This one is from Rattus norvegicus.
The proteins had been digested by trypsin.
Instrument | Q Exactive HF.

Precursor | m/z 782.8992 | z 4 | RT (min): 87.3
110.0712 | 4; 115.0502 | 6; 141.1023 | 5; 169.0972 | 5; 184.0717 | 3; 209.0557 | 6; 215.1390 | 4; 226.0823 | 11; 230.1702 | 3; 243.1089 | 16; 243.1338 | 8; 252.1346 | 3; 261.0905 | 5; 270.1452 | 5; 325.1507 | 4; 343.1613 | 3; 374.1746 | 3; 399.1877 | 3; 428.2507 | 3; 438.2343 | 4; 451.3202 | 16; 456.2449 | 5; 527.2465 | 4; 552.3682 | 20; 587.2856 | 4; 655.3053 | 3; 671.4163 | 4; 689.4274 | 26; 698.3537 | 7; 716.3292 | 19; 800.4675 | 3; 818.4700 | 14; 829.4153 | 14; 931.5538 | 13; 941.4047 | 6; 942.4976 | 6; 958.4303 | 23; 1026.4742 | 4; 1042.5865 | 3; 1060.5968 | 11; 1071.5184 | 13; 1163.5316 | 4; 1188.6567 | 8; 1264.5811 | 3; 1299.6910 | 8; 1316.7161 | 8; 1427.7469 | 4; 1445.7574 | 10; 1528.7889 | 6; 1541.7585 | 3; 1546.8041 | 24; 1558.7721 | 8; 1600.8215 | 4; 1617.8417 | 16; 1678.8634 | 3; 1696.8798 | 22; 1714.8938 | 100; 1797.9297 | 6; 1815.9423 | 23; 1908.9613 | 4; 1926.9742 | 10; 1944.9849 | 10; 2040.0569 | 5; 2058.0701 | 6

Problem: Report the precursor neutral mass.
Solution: First m/z − 1.00728, then × 4: 3127.568 Da.

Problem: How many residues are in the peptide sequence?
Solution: Length: 25 residues.

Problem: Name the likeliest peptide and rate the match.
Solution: NQPGSTLMEILETPATEQQELEHTK[TMTpro]
P(correct): 0.99

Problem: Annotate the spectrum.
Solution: immonium H 110.0712, internal-PA-CO 141.1023, internal-PA 169.0972, internal-TL 215.1390, b2-NH3+ 226.0823, b2+ 243.1089, internal-EI 243.1338, internal-TPA-H2O 252.1346, internal-ME 261.0905, internal-TPA 270.1452, internal-PGST 343.1613, internal-LME 374.1746, internal-ETPA 399.1877, y1+ 451.3202, internal-PGSTL 456.2449, internal-PATEQ 527.2465, y2+ 552.3682, internal-PGSTLM 587.2856, internal-PATEQQ 655.3053, y3-H2O+ 671.4163, y3+ 689.4274, b7+ 698.3537, y4+ 818.4700, y5+ 931.5538, b9-NH3+ 941.4047, b9+ 958.4303, y6-H2O+ 1042.5865, y6+ 1060.5968, b10+ 1071.5184, y7+ 1188.6567, y8-NH3+ 1299.6910, y8+ 1316.7161, y9-H2O+ 1427.7469, y9+ 1445.7574, y10-H2O+ 1528.7889, y10+ 1546.8041, y11-NH3+ 1600.8215, y11+ 1617.8417, y12-H2O+ 1696.8798, y12+ 1714.8938, y13-H2O+ 1797.9297, y13+ 1815.9423, y14-H2O+ 1926.9742, y14+ 1944.9849, y15-H2O+ 2040.0569, y15+ 2058.0701

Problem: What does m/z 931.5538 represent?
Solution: m/z 931.5538 is labelled y5+, which refers to the last 5 residues (LEHTK), charge 1+.